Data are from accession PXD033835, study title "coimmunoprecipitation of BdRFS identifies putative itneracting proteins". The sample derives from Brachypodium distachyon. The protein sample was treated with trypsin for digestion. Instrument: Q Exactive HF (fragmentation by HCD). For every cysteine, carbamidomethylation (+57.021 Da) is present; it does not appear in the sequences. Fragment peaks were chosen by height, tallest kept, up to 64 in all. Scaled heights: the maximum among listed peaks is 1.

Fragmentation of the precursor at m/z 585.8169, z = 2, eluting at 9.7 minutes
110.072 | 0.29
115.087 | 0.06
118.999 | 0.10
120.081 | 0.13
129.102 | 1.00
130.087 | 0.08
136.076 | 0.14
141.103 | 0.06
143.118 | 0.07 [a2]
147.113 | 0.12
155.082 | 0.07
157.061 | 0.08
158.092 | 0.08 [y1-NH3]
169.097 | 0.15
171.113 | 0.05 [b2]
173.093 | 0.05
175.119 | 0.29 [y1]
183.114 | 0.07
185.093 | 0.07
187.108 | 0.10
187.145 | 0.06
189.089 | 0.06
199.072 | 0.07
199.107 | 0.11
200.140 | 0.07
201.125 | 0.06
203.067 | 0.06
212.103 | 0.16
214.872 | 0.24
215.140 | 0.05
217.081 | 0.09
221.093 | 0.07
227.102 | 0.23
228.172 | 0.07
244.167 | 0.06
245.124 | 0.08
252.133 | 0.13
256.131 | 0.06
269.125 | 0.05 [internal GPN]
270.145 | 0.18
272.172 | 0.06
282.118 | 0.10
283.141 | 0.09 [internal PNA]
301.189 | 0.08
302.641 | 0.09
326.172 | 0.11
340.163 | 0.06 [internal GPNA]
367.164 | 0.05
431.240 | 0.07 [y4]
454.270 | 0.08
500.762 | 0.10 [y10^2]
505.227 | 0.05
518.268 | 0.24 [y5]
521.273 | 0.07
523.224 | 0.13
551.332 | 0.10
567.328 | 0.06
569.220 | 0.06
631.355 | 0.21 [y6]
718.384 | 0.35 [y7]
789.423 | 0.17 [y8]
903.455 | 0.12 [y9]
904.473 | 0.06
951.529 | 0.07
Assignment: IGPNASISANAR
Confidence in the match: 99%
Molecular formula: C48H83N17O17
Mass error: +3.4 ppm
Bond coverage: 8 of 11
Observed mass: 1169.619 Da